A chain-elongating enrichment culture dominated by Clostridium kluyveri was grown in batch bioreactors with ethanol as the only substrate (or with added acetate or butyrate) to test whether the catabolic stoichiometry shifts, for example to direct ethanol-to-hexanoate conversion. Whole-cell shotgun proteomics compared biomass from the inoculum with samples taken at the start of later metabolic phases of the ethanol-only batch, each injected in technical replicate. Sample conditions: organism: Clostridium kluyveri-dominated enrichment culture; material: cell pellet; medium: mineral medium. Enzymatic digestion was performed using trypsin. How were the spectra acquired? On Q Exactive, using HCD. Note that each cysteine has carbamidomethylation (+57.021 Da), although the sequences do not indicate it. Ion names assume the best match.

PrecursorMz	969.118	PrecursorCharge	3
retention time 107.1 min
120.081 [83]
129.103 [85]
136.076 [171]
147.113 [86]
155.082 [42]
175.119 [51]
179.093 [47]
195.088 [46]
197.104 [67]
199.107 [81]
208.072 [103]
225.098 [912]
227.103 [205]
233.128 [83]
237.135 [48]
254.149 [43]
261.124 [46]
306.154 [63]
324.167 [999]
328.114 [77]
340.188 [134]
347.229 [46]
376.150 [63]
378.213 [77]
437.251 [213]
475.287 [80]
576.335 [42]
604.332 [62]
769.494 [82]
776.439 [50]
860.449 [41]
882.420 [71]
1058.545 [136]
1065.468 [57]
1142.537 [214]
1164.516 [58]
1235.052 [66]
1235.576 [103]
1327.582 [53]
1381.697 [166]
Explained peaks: 324.167: b3, 225.098: b2, 1142.537: y9, 437.251: b4, 227.103: internal-PE, 136.076: immonium Y, 340.188: internal-LPE, 147.113: y1, 129.103: y1-H2O, 233.128: internal-PY-CO, 199.107: internal-PE-CO, 475.287: y4, 882.420: y7, 197.104: a2, 1235.052: y20(2+), 306.154: b3-H2O, 604.332: y5, 1065.468: y17(2+), 237.135: internal-HV, 261.124: internal-PY, 347.229: y3
Proposed peptide: SHVLPELPYDYNALEPYYDEQTVK with a sodium ion in place of a proton (+21.982 Da); the site is not settled
Match probability: 0.40
Other contenders: none close